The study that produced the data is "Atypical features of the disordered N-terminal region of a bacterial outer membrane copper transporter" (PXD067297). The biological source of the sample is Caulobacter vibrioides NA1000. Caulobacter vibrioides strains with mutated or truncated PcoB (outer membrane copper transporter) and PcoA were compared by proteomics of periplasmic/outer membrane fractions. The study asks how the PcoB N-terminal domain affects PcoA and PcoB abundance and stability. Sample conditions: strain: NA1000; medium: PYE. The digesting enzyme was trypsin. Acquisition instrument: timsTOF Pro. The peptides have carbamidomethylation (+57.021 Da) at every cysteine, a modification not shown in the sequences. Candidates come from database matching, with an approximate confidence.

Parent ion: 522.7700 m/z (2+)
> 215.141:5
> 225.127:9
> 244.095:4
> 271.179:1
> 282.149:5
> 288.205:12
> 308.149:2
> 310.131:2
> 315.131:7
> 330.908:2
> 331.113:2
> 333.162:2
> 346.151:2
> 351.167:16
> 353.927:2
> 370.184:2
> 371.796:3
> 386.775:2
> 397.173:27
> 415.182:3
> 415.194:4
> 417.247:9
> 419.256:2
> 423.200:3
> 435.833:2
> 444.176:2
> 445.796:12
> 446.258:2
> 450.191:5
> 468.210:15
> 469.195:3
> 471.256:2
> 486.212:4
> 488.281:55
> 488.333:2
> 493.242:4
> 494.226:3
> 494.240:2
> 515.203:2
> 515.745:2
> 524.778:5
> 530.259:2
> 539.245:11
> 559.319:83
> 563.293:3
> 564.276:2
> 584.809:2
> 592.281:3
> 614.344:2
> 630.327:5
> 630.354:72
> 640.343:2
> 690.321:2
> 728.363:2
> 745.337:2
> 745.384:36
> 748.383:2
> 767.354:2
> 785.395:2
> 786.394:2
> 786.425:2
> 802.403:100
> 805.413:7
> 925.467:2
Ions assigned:
| m/z | ion |
|---|---|
| 215.141 | a2 |
| 225.127 | b2-H2O |
| 271.179 | y2-NH3 |
| 282.149 | b3-H2O |
| 288.205 | y2 |
| 315.131 | int. GDAA |
| 397.173 | b4-H2O |
| 415.182 | b4 |
| 417.247 | y3 |
| 468.210 | b5-H2O |
| 471.256 | y4-NH3 |
| 486.212 | b5 |
| 488.281 | y4 |
| 539.245 | b6-H2O |
| 559.319 | y5 |
| 630.354 | y6 |
| 728.363 | y7-NH3 |
| 745.384 | y7 |
| 802.403 | y8 |
Suggested sequence: ELGDAAAELR (confidence 99%)
Molecular formula: C43H73N13O17
Theoretical neutral mass: 1043.5247 Da
Intensity explained: 77%
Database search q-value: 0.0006
Precursor neutral mass: 1043.525 Da